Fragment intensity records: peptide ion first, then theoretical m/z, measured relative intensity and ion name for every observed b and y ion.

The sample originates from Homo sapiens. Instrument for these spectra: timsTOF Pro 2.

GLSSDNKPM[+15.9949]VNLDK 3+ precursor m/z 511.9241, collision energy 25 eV
262.140 -> 119 <y2>
368.189 -> 100 <y6²⁺>
480.763 -> 181 <y8²⁺>
489.267 -> 156 <y4>
537.784 -> 254 <y9²⁺>
588.335 -> 113 <y5>
595.298 -> 94 <y10²⁺>
638.814 -> 462 <y11²⁺>
682.330 -> 999 <y12²⁺>
702.342 -> 104 <b7>
735.371 -> 115 <y6>
832.423 -> 209 <y7>
960.518 -> 75 <y8>
1189.588 -> 40 <y10>

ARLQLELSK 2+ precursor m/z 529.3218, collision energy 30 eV
234.145 -> 190 <y2>
341.230 -> 116 <b3>
347.229 -> 270 <y3>
469.288 -> 392 <b4>
476.271 -> 60 <y4>
582.372 -> 438 <b5>
589.356 -> 128 <y5>
711.415 -> 999 <b6>
717.414 -> 89 <y6>
824.499 -> 277 <b7>
830.498 -> 226 <y7>
911.531 -> 359 <b8>
986.599 -> 94 <y8>

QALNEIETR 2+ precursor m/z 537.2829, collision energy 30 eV
276.167 -> 767 <y2>
313.187 -> 457 <b3>
405.209 -> 579 <y3>
427.230 -> 268 <b4>
518.293 -> 408 <y4>
647.336 -> 231 <y5>
669.357 -> 286 <b6>
761.379 -> 987 <y6>
798.399 -> 171 <b7>
874.463 -> 999 <y7>
899.447 -> 384 <b8>
945.500 -> 548 <y8>

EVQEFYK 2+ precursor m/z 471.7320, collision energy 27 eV
310.176 -> 225 <y2>
357.177 -> 67 <b3>
457.245 -> 501 <y3>
486.219 -> 57 <b4>
586.287 -> 232 <y4>
714.346 -> 999 <y5>
813.414 -> 124 <y6>

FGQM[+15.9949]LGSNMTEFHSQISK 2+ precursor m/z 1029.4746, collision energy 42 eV
562.320 -> 999 <y5>
593.275 -> 599 <b5>
699.378 -> 939 <y6>
737.329 -> 819 <b7>
846.447 -> 559 <y7>
975.489 -> 300 <y8>
1076.537 -> 460 <y9>
1465.674 -> 739 <y13>
1578.758 -> 220 <y14>